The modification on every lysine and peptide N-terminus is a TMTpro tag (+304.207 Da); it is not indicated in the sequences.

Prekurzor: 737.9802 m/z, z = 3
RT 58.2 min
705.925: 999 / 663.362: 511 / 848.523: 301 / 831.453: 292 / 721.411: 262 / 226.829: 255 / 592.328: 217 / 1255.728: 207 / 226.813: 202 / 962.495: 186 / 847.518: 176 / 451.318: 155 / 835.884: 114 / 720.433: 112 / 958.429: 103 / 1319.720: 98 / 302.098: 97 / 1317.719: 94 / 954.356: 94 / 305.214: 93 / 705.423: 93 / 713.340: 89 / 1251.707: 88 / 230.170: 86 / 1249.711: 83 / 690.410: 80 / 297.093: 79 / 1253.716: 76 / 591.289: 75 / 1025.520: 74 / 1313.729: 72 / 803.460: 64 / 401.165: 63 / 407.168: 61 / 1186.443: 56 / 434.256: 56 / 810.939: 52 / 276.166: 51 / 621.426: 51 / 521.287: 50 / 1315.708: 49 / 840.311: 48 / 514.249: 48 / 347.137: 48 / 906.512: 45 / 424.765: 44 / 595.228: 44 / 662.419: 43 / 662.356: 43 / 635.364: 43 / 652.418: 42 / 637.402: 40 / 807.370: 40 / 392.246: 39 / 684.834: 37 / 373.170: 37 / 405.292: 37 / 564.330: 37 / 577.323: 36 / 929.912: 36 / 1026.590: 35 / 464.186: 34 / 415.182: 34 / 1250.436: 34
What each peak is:
297.09  y2
1250.44  y13
434.26  b1
521.29  b2
592.33  b3
663.36  b4
831.45  b6
962.50  b7
684.83  b11^2
713.34  b12^2
807.37  b14^2
835.88  b15^2
929.91  b17^2
958.43  b18^2
347.14  y4-64
1186.44  y13-64
564.33  a3
635.36  a4
803.46  a6
407.17  PGHD internal
464.19  PGHDG internal
595.23  PGHDGM internal
305.21  intact tag
Potential peptides:
1. ESAAPAMPGHDGMGGMGGMM[+15.9949]	50%
2. ESAAPAMPGHDGMGGMGGM[+15.9949]M	45%
Protein match: Chaperonin GroEL (groEL, Q6MRI1)
Organism: Bdellovibrio bacteriovorus
Observed mass: 2210.919 Da

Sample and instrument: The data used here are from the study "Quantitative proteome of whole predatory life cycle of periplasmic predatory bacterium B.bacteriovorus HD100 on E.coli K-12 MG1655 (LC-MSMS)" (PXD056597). Sample species: Bdellovibrio bacteriovorus HD100. Sample details: strain: HD100 and K-12 MG1655; material: cell pellet; genotype: wild type; medium: Ca/HEPES buffer. The protein sample was treated with trypsin for digestion. For these measurements the instrument was Orbitrap Fusion Lumos.